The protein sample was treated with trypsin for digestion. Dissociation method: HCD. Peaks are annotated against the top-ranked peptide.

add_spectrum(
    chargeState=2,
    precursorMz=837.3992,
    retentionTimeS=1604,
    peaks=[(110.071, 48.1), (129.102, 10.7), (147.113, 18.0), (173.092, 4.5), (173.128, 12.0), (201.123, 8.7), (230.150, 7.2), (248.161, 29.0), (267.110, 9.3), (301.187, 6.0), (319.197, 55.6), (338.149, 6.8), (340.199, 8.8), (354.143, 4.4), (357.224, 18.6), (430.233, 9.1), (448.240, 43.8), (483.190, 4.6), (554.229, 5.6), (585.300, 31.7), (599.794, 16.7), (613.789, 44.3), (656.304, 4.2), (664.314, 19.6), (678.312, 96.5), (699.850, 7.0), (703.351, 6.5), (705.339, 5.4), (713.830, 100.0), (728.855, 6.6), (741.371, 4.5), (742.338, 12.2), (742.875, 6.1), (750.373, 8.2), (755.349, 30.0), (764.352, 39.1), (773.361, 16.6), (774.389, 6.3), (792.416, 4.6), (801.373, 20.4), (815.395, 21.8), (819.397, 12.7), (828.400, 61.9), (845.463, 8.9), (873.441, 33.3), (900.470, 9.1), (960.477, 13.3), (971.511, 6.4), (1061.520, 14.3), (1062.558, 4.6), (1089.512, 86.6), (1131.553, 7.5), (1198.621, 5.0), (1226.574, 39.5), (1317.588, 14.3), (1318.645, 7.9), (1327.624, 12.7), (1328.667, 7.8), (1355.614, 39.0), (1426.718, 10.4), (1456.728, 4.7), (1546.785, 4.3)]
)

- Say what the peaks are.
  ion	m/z
y1 +K	147.113
y2 +T	248.161
y3 +A	319.197
y4 +E	448.240
y5 +H	585.300
y7 +SE	801.373
y11	1317.588
b2 +TV	201.123
b3 +R	357.224
b7	873.441
b8 +S	960.477
b9 +E	1089.512
b10 +H	1226.574
b10^2	613.789
b11 +E	1355.614
b11^2	678.312
b12^2 +A	713.830
b13^2 +T	764.352
y1-H2O	129.102
y2-H2O	230.150
y3-H2O	301.187
y4-H2O	430.233
b3-NH3	340.199
b13-H2O^2	755.349
a2	173.128
a9	1061.520
a11	1327.624
parent-H2O^2	828.400
internal AT	173.092
internal EH	267.110
internal SEH	354.143
H immonium	110.071

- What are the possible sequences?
    TVRWC[Carbamidomethyl]AVSEHEATK - good

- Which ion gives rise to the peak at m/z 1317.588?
  m/z 1317.588 is identified as y11, representing the last 11 residues (WCAVSEHEATK), charge 1+.

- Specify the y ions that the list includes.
  y1, y2, y3, y4, y5, y7 and y11.

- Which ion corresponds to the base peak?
  You are looking at b12^2 at m/z 713.830, which corresponds to the first 12 residues (TVRWCAVSEHEA), charge 2+.

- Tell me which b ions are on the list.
  b2, b3, b7, b8, b9, b10, b11, b12 and b13.